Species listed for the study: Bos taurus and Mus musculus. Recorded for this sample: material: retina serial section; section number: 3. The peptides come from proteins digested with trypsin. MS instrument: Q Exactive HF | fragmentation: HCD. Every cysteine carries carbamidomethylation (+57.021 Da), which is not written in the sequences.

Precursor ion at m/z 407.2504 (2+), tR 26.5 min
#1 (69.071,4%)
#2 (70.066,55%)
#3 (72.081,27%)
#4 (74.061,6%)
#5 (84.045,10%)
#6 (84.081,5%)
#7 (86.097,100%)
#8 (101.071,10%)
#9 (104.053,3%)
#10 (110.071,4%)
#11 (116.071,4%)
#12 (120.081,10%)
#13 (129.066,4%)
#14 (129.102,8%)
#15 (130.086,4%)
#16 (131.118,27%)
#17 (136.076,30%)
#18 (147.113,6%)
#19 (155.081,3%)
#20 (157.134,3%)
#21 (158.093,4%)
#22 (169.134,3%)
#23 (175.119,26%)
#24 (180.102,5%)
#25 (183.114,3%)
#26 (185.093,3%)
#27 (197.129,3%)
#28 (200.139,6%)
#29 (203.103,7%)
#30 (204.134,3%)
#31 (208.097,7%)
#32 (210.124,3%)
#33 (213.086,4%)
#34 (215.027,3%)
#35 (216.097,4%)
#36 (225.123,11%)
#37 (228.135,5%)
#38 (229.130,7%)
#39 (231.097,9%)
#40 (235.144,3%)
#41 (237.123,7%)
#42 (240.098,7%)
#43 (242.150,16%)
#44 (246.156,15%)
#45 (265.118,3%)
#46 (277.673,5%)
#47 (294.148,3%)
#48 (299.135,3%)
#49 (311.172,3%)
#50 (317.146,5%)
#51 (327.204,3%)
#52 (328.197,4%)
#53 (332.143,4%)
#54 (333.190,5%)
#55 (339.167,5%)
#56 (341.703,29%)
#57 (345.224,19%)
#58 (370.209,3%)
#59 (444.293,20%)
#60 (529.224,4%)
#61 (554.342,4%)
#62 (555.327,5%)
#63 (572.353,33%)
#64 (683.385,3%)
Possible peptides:
* LQQVVAR (0.50)
* IQQVVAR (0.50)
Leucine and isoleucine cannot be told apart here.
Observed mass: 812.486 Da
Labelled peaks under the best match:
86.10,imm. L/I
572.35,y5
72.08,imm. V
175.12,y1
444.29,y4
345.22,y3
242.15,b2
246.16,y2
225.12,b2-NH3
101.07,imm. Q
84.05,imm. Q-NH3
229.13,y2-NH3
200.14,internal-QV-CO
228.14,internal-QV
555.33,y5-NH3
328.20,y3-NH3
158.09,y1-NH3
370.21,b3
683.39,y6-NH3
327.20,internal-QVV